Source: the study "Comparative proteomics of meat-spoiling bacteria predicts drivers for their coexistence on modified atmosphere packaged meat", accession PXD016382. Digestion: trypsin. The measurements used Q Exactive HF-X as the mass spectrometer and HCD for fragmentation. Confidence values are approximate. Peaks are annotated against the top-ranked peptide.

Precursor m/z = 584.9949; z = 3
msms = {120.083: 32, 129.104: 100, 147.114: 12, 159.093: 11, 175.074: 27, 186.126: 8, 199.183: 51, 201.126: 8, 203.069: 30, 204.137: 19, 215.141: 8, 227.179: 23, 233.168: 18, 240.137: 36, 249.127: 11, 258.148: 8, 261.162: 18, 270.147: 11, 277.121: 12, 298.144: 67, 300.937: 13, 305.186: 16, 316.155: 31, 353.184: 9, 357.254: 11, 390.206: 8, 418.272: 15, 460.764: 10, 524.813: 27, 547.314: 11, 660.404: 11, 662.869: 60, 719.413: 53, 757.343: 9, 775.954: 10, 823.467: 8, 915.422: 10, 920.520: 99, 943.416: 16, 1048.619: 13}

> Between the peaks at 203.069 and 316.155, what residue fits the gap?
Here the gap is 113.086, a match for leucine or isoleucine (L/I) with its residue mass of 113.084.

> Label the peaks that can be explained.
- 147.114: y1 +K
- 204.137: y2 +G
- 305.186: y3 +T
- 418.272: y4 +L
- 547.314: y5 +E
- 660.404: y6 +L
- 823.467: y7 +Y
- 920.520: y8 +P
- 460.764: y8²⁺
- 1048.619: y9 +K
- 524.813: y9²⁺
- 662.869: y11²⁺ +FE
- 719.413: y12²⁺ +L
- 775.954: y13²⁺ +L
- 203.069: b2 +DS
- 316.155: b3 +L
- 129.104: y1-H2O
- 186.126: y2-H2O
- 201.126: y4-NH3²⁺
- 298.144: b3-H2O
- 175.074: a2
- 199.183: internal LL-CO
- 215.141: internal LT
- 227.179: internal LL
- 233.168: internal LF-CO
- 240.137: internal EK-H2O
- 249.127: internal FE-CO
- 258.148: internal EK
- 261.162: internal LF
- 277.121: internal FE
- 390.206: internal LFE
- 120.083: imm(F)

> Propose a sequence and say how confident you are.
DSLLFEKPYLELTGK, probability 0.99

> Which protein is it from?
Oleate hydratase (C122C_0395, A0ABM9V284, Leuconostoc gasicomitatum), residues 424 to 438; number of other genes with the same peptide: 1.

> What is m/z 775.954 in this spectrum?
The ion y13²⁺ accounts for m/z 775.954: the last 13 residues (LLFEKPYLELTGK), charge 2+.

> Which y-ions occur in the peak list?
y1, y2, y3, y4, y5, y6, y7, y8, y9, y11, y12 and y13.